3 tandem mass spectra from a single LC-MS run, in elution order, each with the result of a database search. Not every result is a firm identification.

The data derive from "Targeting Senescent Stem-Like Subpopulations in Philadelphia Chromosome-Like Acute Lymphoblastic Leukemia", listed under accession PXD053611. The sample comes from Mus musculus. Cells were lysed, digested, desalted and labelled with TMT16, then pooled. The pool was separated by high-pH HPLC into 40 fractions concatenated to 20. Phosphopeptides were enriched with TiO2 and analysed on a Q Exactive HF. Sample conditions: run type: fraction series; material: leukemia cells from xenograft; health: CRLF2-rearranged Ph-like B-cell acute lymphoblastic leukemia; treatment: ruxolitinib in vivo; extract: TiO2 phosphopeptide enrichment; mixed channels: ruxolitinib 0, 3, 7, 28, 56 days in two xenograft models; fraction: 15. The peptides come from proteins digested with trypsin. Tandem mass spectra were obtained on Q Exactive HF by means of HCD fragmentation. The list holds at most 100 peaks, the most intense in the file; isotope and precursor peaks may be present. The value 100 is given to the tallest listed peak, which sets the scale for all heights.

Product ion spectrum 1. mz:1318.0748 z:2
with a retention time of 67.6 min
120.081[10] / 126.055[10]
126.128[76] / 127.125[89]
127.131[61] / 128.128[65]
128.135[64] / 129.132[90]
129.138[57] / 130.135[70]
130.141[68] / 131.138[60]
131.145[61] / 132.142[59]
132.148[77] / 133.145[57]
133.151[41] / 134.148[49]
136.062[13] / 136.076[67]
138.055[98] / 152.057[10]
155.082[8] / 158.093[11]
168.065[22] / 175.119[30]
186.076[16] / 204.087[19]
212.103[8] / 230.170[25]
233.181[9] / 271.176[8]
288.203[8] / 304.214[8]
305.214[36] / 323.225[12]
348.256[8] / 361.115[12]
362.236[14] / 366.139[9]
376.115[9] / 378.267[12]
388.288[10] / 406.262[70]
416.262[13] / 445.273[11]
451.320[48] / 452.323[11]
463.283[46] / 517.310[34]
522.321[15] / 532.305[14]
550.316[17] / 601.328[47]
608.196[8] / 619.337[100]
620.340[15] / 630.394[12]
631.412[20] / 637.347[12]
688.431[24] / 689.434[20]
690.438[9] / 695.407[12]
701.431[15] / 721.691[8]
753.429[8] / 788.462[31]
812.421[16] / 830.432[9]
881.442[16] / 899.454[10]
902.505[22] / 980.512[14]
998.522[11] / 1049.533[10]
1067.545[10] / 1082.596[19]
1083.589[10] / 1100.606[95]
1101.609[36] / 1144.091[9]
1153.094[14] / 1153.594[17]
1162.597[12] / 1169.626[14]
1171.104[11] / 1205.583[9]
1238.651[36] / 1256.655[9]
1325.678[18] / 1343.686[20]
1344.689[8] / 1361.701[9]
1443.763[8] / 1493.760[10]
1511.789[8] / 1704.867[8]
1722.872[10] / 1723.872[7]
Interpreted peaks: [(619.337, "b(4)-H3PO4"), (1100.606, "y(10)"), (129.132, "reporter ion"), (127.125, "reporter ion"), (132.148, "reporter ion"), (126.128, "reporter ion"), (406.262, "b(1)"), (130.135, "reporter ion"), (130.141, "reporter ion"), (128.128, "reporter ion"), (128.135, "reporter ion"), (127.131, "reporter ion"), (131.145, "reporter ion"), (131.138, "reporter ion"), (132.142, "reporter ion"), (133.145, "reporter ion"), (129.138, "reporter ion"), (134.148, "reporter ion"), (463.283, "b(2)"), (133.151, "reporter ion"), (305.214, "tag ion"), (1101.609, "y(10) iso1"), (517.310, "y(4)"), (788.462, "y(7)"), (175.119, "y(1)"), (902.505, "y(8)"), (1343.686, "y(13)-H3PO4"), (1082.596, "y(10)-H2O"), (550.316, "b(3)"), (522.321, "a(3)"), (701.431, "y(6)"), (620.340, "b(4)-H3PO4 iso1"), (532.305, "b(3)-H2O"), (1169.626, "y(11)-H3PO4"), (416.262, "y(3)"), (378.267, "a(1)"), (630.394, "y(5)"), (158.093, "y(1)-NH3"), (445.273, "b(2)-H2O"), (830.432, "b(6)-H3PO4"), (1256.655, "y(12)-H3PO4"), (271.176, "y(2)-NH3"), (288.203, "y(2)"), (1344.689, "y(13)-H3PO4 iso1")]
Leading candidate: [TMTpro]-TGSS[Phospho]PNS[Phospho]VSSS[Phospho]PTNSAITQLR (90%)
Chemical formula: C92[13C]7H171N28[15N]2O47P3 | Calculated mass: 2634.1301 Da | Precursor mass error: +1.9 ppm | Bonds covered: 12 of 20

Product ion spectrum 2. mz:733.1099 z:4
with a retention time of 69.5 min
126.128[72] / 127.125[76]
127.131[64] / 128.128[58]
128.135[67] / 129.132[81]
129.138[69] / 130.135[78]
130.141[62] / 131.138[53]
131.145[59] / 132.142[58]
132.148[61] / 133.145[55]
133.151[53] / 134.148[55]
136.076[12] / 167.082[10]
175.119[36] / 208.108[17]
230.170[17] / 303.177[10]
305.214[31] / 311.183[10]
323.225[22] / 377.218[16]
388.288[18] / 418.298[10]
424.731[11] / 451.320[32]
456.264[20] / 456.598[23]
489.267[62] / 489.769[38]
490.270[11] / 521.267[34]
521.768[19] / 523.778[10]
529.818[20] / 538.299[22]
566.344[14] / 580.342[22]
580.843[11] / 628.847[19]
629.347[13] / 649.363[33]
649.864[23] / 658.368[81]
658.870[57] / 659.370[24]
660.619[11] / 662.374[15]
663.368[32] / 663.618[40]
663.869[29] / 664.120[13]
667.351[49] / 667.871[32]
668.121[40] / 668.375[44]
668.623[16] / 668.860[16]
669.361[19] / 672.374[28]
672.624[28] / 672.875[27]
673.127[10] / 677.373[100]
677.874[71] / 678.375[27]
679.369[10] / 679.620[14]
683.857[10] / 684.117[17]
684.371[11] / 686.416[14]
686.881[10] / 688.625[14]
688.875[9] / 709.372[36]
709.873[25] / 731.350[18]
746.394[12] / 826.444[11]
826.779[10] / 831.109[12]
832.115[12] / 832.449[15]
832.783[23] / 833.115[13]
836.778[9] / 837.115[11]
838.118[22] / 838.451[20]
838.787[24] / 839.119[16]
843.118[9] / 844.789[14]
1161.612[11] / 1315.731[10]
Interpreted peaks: [(129.132, "reporter ion"), (658.368, "b(10)-H3PO4^2+"), (130.135, "reporter ion"), (127.125, "reporter ion"), (126.128, "reporter ion"), (129.138, "reporter ion"), (128.135, "reporter ion"), (127.131, "reporter ion"), (130.141, "reporter ion"), (489.267, "y(9)-CH4SO^2+"), (132.148, "reporter ion"), (131.145, "reporter ion"), (132.142, "reporter ion"), (128.128, "reporter ion"), (658.870, "b(10)-H3PO4^2+ iso1"), (134.148, "reporter ion"), (133.145, "reporter ion"), (131.138, "reporter ion"), (133.151, "reporter ion"), (667.351, "y(6)-CH4SO"), (489.769, "y(9)-CH4SO^2+ iso1"), (709.372, "y(13)-H3PO4^2+"), (175.119, "y(1)"), (521.267, "y(9)^2+"), (305.214, "tag ion"), (709.873, "y(13)-H3PO4^2+ iso1"), (659.370, "b(10)-H3PO4^2+ iso2"), (580.342, "b(8)^2+"), (529.818, "b(7)^2+"), (521.768, "y(9)^2+ iso1"), (731.350, "y(6)"), (686.416, "b(3)-NH3"), (580.843, "b(8)^2+ iso1"), (490.270, "y(9)-CH4SO^2+ iso2"), (303.177, "y(2)"), (418.298, "b(1)"), (1315.731, "b(10)-H3PO4"), (311.183, "internal PGR")]
Leading candidate: [TMTpro]-LRELAGNTSS[Phospho]PPLS[Phospho]PGRPSPM[Oxidation]QR as its M+1 isotope (50%); alternatively [TMTpro]-LRELAGNTS[Phospho]SPPLS[Phospho]PGRPSPM[Oxidation]QR as its M+1 isotope (25%); alternatively [TMTpro]-LRELAGNT[Phospho]SSPPLS[Phospho]PGRPSPM[Oxidation]QR as its M+1 isotope (10%)
Too few site-determining ions to place the modification firmly.

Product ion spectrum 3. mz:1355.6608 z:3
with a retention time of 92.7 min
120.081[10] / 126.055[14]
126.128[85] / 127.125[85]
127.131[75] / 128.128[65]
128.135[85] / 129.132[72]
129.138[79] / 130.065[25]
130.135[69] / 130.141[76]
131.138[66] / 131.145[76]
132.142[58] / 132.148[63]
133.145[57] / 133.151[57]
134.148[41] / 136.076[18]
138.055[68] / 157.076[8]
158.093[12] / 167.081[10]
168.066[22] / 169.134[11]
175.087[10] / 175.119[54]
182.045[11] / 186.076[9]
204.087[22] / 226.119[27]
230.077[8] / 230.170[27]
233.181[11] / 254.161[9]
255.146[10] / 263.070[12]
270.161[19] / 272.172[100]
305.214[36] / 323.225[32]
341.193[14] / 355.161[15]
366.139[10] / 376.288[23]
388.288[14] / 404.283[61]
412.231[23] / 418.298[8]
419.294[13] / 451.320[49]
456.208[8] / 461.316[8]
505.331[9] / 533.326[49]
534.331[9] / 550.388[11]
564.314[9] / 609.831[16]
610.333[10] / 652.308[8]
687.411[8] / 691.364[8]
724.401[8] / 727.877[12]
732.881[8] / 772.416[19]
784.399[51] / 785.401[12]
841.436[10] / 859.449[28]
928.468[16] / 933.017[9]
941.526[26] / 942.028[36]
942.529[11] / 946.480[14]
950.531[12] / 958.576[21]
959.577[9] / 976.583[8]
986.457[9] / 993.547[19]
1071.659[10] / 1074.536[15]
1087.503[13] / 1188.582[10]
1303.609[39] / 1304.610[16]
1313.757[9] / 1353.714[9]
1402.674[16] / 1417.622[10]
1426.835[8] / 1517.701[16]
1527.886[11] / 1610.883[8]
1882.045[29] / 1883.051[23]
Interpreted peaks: [(272.172, "y(2)"), (127.125, "reporter ion"), (126.128, "reporter ion"), (128.135, "reporter ion"), (129.138, "reporter ion"), (130.141, "reporter ion"), (131.145, "reporter ion"), (127.131, "reporter ion"), (129.132, "reporter ion"), (130.135, "reporter ion"), (131.138, "reporter ion"), (128.128, "reporter ion"), (132.148, "reporter ion"), (404.283, "b(1)"), (132.142, "reporter ion"), (133.145, "reporter ion"), (133.151, "reporter ion"), (175.119, "y(1)"), (533.326, "b(2)"), (134.148, "reporter ion"), (942.028, "y(14)-H3PO4^2+ iso1"), (305.214, "tag ion"), (1882.045, "y(14)-H3PO4"), (941.526, "y(14)-H3PO4^2+"), (376.288, "a(1)"), (412.231, "y(4)-H3PO4"), (1883.051, "y(14)-H3PO4 iso1"), (958.576, "y(6)-H3PO4"), (355.161, "internal PQE"), (341.193, "y(3)-H3PO4"), (158.093, "y(1)-NH3"), (1527.886, "y(11)-H3PO4"), (942.529, "y(14)-H3PO4^2+ iso2"), (255.146, "y(2)-NH3"), (1071.659, "y(7)-H3PO4"), (959.577, "y(6)-H3PO4 iso1"), (1313.757, "y(9)-H3PO4"), (505.331, "a(2)"), (534.331, "b(2) iso1"), (254.161, "y(2)-H2O"), (456.208, "internal PQET"), (1426.835, "y(10)-H3PO4")]
Leading candidate: [TMTpro]-VEMGTSSQNDVDMSWIPQETLNQINK[TMTpro]AS[Phospho]PR as its M+1 isotope (90%)
Chemical formula: C157[13C]14H278N43[15N]4O60PS2 | Calculated mass: 4062.9677 Da | Bonds covered: 4 of 29